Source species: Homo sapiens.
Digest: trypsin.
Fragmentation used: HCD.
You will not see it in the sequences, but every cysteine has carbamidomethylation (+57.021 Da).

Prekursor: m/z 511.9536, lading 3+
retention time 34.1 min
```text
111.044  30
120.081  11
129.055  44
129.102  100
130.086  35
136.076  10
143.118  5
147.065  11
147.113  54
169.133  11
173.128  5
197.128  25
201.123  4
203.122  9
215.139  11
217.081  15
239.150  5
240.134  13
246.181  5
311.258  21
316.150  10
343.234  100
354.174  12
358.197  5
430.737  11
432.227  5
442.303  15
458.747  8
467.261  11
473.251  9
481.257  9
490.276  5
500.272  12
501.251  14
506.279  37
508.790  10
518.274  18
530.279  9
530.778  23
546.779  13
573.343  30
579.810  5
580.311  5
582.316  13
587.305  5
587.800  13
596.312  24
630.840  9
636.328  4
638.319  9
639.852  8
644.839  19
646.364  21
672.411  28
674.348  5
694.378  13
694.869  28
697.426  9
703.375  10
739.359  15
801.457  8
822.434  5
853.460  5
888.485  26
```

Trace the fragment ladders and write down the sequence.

Neutral precursor mass: 1532.839 Da, from m/z 511.9536 at charge 3+.

For the y series, read from the C-terminus and start from water plus a proton (19.018):
y1 147.113: +128.095 = K
y2 246.181: +99.068 = V
y3 343.234: +97.053 = P
y4 442.303: +99.069 = V
y5 573.343: +131.040 = M
y6 672.411: +99.068 = V
y7 801.457: +129.046 = E
y8 888.485: +87.028 = S
Spacing between the final y ion and MH+: 645.36 = residues not identified by this step

b ladder, starting at 1.007 for a proton, read from the N-terminus:
b 518.274: +517.267 = residues not identified by this step
b 646.364: +128.090 = K

From these steps alone: <gap 517.267>KSEVMVPVK.

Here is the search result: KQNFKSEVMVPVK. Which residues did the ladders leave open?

517.267 = KQNF (calculated 517.265)
Total: 1532.838 Da calculated, 1532.839 Da from the precursor.

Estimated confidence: 0.99
Fragment annotation:
| m/z | ion |
|---|---|
| 147.113 | y1 |
| 246.181 | y2 |
| 343.234 | y3 |
| 442.303 | y4 |
| 573.343 | y5 |
| 672.411 | y6 |
| 801.457 | y7 |
| 888.485 | y8 |
| 508.790 | y9(2+) |
| 703.375 | y12(2+) |
| 518.274 | b4 |
| 646.364 | b5 |
| 481.257 | b8(2+) |
| 546.779 | b9(2+) |
| 596.312 | b10(2+) |
| 644.839 | b11(2+) |
| 694.378 | b12(2+) |
| 129.102 | y1-H2O |
| 130.086 | y1-NH3 |
| 630.840 | y11-NH3(2+) |
| 694.869 | y12-NH3(2+) |
| 239.150 | b2-H2O |
| 240.134 | b2-NH3 |
| 120.081 | b2-H2O(2+) |
| 354.174 | b3-NH3 |
| 358.197 | b6-H2O(2+) |
| 587.305 | b10-H2O(2+) |
| 587.800 | b10-NH3(2+) |
| 636.328 | b11-NH3(2+) |
| 490.276 | a4 |
| 506.279 | p-NH3(3+) |
| 169.133 | int(VP-CO) |
| 197.128 | int(VP) |
| 217.081 | int(SE) |
| 316.150 | int(SEV) |